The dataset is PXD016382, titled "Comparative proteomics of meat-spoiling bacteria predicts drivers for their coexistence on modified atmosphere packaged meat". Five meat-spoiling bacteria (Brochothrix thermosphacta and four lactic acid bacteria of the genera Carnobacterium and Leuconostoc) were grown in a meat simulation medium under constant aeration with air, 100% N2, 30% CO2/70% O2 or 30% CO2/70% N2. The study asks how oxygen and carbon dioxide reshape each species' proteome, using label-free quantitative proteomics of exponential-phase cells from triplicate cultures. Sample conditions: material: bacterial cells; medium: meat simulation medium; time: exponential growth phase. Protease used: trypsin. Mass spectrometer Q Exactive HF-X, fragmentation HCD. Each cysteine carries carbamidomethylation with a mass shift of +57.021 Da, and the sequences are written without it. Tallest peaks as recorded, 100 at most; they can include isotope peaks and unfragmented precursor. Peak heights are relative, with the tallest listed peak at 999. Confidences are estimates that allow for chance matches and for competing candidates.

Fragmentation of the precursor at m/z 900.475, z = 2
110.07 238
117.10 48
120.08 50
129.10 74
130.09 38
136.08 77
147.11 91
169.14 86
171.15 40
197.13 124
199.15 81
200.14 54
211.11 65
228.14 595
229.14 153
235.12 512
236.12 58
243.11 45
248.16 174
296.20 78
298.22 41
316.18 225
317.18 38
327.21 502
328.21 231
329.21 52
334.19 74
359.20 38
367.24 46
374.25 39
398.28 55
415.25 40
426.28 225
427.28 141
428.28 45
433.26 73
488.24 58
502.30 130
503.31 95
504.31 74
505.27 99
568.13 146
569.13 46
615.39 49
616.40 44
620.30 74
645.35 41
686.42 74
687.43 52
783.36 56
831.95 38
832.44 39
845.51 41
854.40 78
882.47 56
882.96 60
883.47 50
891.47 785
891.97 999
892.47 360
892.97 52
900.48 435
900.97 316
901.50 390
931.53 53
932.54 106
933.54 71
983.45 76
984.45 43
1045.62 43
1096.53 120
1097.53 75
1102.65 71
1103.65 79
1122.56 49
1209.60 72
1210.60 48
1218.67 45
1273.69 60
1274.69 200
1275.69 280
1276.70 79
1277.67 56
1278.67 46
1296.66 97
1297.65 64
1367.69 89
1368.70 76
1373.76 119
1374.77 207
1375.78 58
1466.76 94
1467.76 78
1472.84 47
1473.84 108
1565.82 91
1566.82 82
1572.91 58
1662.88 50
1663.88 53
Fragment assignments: 891.97 = precursor-18^2 isotope, 891.47 = precursor-18^2, 235.12 = b2, 892.47 = precursor-18^2 2nd isotope, 110.07 = immonium H, 316.18 = b3-18, 248.16 = y2, 1096.53 = y9, 505.27 = y4, 1466.76 = y13, 1565.82 = y14, 147.11 = y1, 1367.69 = y12, 1566.82 = y14 isotope, 1467.76 = y13 isotope, 296.20 = internal PVV, 854.40 = y7, 136.08 = immonium Y, 983.45 = y8, 1368.70 = y12 isotope, 1097.53 = y9 isotope, 620.30 = y5, 334.19 = b3, 129.10 = y1-18, 433.26 = b4, 1209.60 = y10, 488.24 = y4-17, 236.12 = b2 isotope, 783.36 = y6, 1277.67 = b12-18, 1663.88 = y15 isotope, 892.97 = precursor-18^2 3rd isotope, 1662.88 = y15, 367.24 = internal PVVA, 1278.67 = b12-18 isotope, 984.45 = y8 isotope, 415.25 = b4-18, 359.20 = y3-18, 130.09 = y1-17, 317.18 = b3-18 isotope
Likeliest peptide: HPVVASIIEAYDQETK
Confidence: secure
Modified residues: none
Monoisotopic mass: 1798.9101 Da
Bonds covered: 13 of 15
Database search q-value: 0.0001
Observed mass: 1798.935 Da
Looks chimeric with: VQVVVGDGLSSAAIGANIK (2+), giving 228.14 = b2, 327.21 = b3, 374.25 = y3, 426.28 = b4, 502.30 = y5, 615.39 = y6, 931.53 = y10, 1273.69 = y14